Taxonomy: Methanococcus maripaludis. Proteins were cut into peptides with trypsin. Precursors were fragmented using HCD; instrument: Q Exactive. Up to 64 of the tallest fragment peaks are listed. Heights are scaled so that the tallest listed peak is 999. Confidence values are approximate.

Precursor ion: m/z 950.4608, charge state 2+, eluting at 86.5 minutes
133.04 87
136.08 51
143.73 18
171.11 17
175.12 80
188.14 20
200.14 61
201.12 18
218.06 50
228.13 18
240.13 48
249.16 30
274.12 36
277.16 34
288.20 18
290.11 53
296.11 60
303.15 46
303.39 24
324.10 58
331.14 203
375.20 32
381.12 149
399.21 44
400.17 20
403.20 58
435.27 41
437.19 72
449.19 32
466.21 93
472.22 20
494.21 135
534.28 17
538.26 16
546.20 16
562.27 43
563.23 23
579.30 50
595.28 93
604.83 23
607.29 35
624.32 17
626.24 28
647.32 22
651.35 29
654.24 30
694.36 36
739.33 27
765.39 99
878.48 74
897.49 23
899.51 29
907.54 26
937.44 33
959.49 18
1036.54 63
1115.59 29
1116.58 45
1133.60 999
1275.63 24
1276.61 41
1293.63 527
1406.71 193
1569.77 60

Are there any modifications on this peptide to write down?
Yes. On the peptide: carbamidomethylation on C3 and carbamidomethylation on C6.

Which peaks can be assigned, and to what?
| m/z | ion |
|---|---|
| 1133.60 | y10 |
| 1293.63 | y11 |
| 331.14 | b3 |
| 1406.71 | y12 |
| 381.12 | internal-GC[Carbamidomethyl]Y |
| 494.21 | b4 |
| 765.39 | y6 |
| 466.21 | a4 |
| 133.04 | imm(C(cam)) |
| 175.12 | y1 |
| 878.48 | y7 |
| 437.19 | internal-C[Carbamidomethyl]YL |
| 1036.54 | y9 |
| 200.14 | internal-LN-CO |
| 296.11 | internal-C[Carbamidomethyl]Y-CO |
| 1569.77 | y13 |
| 324.10 | internal-C[Carbamidomethyl]Y |
| 136.08 | imm(Y) |
| 218.06 | internal-GC[Carbamidomethyl] |
| 579.30 | a5 |
| 303.15 | a3 |
| 1116.58 | y10-NH3 |
| 435.27 | y3 |
| 1276.61 | y11-NH3 |
| 274.12 | internal-LC[Carbamidomethyl] |
| 607.29 | b5 |
| 277.16 | internal-YL |
| 249.16 | internal-YL-CO |
| 1115.59 | y10-H2O |
| 651.35 | y5 |
| 647.32 | y11 2+ |
| 228.13 | internal-LN |
| 288.20 | y2 |
| 171.11 | b2 |

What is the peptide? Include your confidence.
IGC[Carbamidomethyl]YLC[Carbamidomethyl]PSALNSEFLR, 0.99

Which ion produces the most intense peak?
m/z 1133.60: y10, the last 10 residues (PSALNSEFLR), charge 1+.